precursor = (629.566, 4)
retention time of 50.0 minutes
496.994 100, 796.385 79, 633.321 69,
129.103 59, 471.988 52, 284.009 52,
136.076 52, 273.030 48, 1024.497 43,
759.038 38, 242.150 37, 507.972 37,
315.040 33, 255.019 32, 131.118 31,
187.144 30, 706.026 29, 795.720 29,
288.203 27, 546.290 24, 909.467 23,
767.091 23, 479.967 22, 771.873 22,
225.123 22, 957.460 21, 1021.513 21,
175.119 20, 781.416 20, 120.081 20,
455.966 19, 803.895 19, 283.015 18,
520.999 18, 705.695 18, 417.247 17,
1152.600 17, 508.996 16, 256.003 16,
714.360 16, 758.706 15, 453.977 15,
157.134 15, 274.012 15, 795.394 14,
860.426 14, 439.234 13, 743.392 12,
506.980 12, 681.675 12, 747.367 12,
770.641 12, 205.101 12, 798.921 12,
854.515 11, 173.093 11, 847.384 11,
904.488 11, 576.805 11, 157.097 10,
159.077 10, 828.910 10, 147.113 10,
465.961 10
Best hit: LQTMKEELDFQKN(+0.98)IYSEELR, probability 0.99
Cleavages seen: 15 of 19
Species: Homo sapiens
Residues the ladder does not order: L1-Q2, T3-M4, F10-Q11
Peak annotations: immonium F at 120.081, immonium Y at 136.076, y1 at 175.119, b2-NH3 at 225.123, b2 at 242.150, y2 at 288.203, y3 at 417.247, y4 at 546.290, y9++ at 576.805, y5 at 633.321, y11++ at 714.360, y18+++ at 758.706, y18+++ 13C at 759.038, y12++ at 771.873, y6 at 796.385, b13++ at 803.895, b7 at 860.426, y7 at 909.467, y15++ at 957.460, y16++ at 1021.513, y8 at 1024.497, y9 at 1152.600

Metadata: Species of origin: Homo sapiens. Proteolysis: trypsin. Precursors were fragmented using HCD.